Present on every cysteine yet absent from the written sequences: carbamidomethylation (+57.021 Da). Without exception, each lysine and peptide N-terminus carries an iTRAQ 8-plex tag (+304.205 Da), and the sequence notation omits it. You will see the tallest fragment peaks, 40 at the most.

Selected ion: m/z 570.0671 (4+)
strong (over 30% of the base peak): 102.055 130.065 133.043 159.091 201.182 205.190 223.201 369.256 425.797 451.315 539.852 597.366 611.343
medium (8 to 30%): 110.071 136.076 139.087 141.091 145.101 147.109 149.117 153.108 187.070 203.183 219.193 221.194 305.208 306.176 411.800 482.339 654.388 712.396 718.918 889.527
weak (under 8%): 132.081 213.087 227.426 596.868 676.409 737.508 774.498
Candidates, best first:
  KILDDWGETCK (99%)
Monoisotopic mass: 2276.2603 Da
Bonds covered: 9 of 10
Neutral mass: 2276.239 Da
Residues whose order the peaks leave open: W6-G7
Marked peaks: imm E (102.055); imm C(cam) (133.043); imm W (159.091); int(GE) (187.070); cleaved tag (305.208); y2++ (306.176); b1++ (369.256); b2++ (425.797); y1 (451.315); b3++ (482.339); b4++ (539.852); b5++ (597.366); y2 (611.343); y3 (712.396); b7++ (718.918); b1 (737.508)

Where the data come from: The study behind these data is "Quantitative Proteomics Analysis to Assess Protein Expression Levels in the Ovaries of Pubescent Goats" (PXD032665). This one is from Capra hircus. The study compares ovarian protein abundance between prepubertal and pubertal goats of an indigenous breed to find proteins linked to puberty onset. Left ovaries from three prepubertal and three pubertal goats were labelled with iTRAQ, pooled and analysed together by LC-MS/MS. The enzyme used for digestion was trypsin. The experiment used Q Exactive HF as its mass spectrometer.